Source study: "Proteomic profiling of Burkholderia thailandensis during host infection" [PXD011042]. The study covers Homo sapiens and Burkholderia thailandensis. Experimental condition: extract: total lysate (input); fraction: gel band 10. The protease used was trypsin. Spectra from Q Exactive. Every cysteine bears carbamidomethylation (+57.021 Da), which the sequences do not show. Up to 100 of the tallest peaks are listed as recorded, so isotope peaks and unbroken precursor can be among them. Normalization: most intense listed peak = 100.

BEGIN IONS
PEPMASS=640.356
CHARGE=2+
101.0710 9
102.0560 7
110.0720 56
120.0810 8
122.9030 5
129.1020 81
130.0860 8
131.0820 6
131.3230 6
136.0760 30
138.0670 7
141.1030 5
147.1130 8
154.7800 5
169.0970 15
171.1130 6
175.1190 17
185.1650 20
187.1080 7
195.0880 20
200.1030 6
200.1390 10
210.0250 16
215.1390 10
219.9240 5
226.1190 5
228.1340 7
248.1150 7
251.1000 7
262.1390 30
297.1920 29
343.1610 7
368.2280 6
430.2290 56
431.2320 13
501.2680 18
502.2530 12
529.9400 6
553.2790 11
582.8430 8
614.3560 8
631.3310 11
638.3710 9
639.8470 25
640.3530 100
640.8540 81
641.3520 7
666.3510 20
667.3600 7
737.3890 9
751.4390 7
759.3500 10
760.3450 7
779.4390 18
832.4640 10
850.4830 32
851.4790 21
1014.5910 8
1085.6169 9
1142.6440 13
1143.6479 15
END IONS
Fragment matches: y2 (262.1390) | y4 (430.2290) | y5 (501.2680) | y6 (614.3560) | y10 (1014.5910) | y11 (1085.6169) | y12 (1142.6440) | b2 (195.0880) | b6 (553.2790) | b7 (666.3510) | b8 (779.4390) | b9 (850.4830) | b3-H2O (248.1150) | b9-H2O (832.4640) | precursor++ (640.3530) | internal-AP-CO (141.1030) | internal-AP (169.0970) | internal-AK (200.1390) | internal-PAK (297.1920) | internal-APAK (368.2280) | imm. H (110.0720) | y4 isotope (431.2320) | precursor++ isotope (640.8540) | precursor++ 2nd isotope (641.3520) | b7 isotope (667.3600) | b9 isotope (851.4790) | y12 isotope (1143.6479)
ID: HGASTVLLAPAKD (99%)
Modifications: none | Elemental formula: C56H94N16O18 | Matched intensity: 61% | Backbone bonds with an ion: 8 of 12 | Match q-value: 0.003 | From protein: Small ribosomal subunit protein uS5 (rpsE, Q2SU44) | Position in protein: 95-107 | Measured neutral mass: 1278.697 Da | Cleavage: one end was not made by the enzyme